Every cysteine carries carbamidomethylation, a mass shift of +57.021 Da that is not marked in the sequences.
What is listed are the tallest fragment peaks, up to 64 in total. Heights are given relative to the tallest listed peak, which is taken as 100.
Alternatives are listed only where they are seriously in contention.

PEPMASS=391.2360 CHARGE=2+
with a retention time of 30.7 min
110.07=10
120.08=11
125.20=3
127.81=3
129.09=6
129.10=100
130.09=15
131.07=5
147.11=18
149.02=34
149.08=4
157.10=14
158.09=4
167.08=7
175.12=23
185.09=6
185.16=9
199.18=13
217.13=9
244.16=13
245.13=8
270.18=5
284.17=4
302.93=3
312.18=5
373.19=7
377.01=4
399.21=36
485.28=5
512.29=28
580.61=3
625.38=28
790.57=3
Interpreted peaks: [(129.10, "a2"), (399.21, "y3"), (625.38, "y5"), (512.29, "y4"), (175.12, "y1"), (157.10, "b2"), (110.07, "imm. H"), (270.18, "b3"), (312.18, "y2"), (158.09, "y1-NH3")]
Peptide call: GVLISHR, probability 0.99
Mass error: -4.1 ppm
Cleavages seen: 5 of 6
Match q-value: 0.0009
Protein match: Low-density lipoprotein receptor-related protein 1B (LRP1B, Q9NZR2)
Species: Homo sapiens
Residues the ladder does not order: G1-V2

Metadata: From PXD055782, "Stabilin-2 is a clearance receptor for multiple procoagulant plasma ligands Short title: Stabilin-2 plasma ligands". Sample species: Homo sapiens. The sample: material: cultured cells incubated with human plasma; treatment: human plasma and biotin (TurboID proximity labeling); extract: streptavidin pull-down of biotinylated proteins. The protein sample was treated with trypsin for digestion. These are HCD spectra acquired on Q Exactive.